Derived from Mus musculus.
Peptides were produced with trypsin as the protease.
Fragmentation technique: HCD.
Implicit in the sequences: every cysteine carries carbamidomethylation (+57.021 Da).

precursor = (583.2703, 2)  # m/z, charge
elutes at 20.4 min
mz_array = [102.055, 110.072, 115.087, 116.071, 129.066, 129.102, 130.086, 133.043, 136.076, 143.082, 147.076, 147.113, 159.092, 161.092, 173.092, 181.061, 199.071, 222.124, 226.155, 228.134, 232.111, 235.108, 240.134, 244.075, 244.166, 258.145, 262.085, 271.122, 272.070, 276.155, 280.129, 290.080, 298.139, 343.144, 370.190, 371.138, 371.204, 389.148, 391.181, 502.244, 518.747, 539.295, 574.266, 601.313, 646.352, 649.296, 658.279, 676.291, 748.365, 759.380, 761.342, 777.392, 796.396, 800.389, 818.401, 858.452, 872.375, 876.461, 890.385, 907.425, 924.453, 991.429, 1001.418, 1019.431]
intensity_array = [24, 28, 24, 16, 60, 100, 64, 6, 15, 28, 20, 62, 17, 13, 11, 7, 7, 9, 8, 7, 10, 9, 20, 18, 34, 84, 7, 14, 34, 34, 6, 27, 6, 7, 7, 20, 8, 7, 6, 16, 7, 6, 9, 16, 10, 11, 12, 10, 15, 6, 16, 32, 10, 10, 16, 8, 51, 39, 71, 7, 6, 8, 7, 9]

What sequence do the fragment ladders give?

Precursor m/z 583.2703, charge 2+, neutral mass 1164.526 Da.

y-ion ladder, read starting at the C-terminus, from H2O plus a proton (19.018):
y1 147.113: +128.095 = K
y2 276.155: +129.042 = E
y3 391.181: +115.026 = D
y5 646.352: +255.171 = possibly R + V (order not shown)
y6 777.392: +131.040 = M
y7 876.461: +99.069 = V
Step from the last y ion to MH+: 289.07 = possibly C(+57.02) + E (order not shown)

b series read N-terminus first; origin at a proton (1.007):
b2 290.080: +289.073 = possibly C(+57.02) + E (order not shown)
b3 389.148: +99.068 = V
b5 676.291: +287.143 = possibly M + R, or T + W (order not shown)
b7 890.385: +214.094 = possibly D + V (order not shown)
b8 1019.431: +129.046 = E
From the last b ion up to MH+ less water: 128.09 = K

Given the precursor mass, the b ion at 676.291 and the y ion at 646.352 break bonds that are 156.10 apart: R
Given the precursor mass, the b ion at 676.291 and the y ion at 391.181 break bonds that are 99.07 apart: V

Partial sequence: <gap 289.073>VMRVDEK.

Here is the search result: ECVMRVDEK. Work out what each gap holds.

- EC(+57.02): calculated 289.073, observed 289.073
Calculated mass 1164.527 Da; observed 1164.526 Da.

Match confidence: 99%
Identified fragments:
m/z 102.055: a1
m/z 129.102: y1-H2O
m/z 130.086: y1-NH3
m/z 133.043: Imm-C(cam)
m/z 147.113: y1
m/z 258.145: y2-H2O
m/z 262.085: a2
m/z 272.070: b2-H2O
m/z 276.155: y2
m/z 290.080: b2
m/z 371.138: b3-H2O
m/z 371.204: int(RVD)
m/z 389.148: b3
m/z 391.181: y3
m/z 502.244: int(MRVD)
m/z 518.747: y8++
m/z 574.266: precursor-H2O++
m/z 646.352: y5
m/z 658.279: b5-H2O
m/z 676.291: b5
m/z 759.380: y6-H2O
m/z 777.392: y6
m/z 858.452: y7-H2O
m/z 872.375: b7-H2O
m/z 876.461: y7
m/z 890.385: b7
m/z 991.429: a8
m/z 1001.418: b8-H2O
m/z 1019.431: b8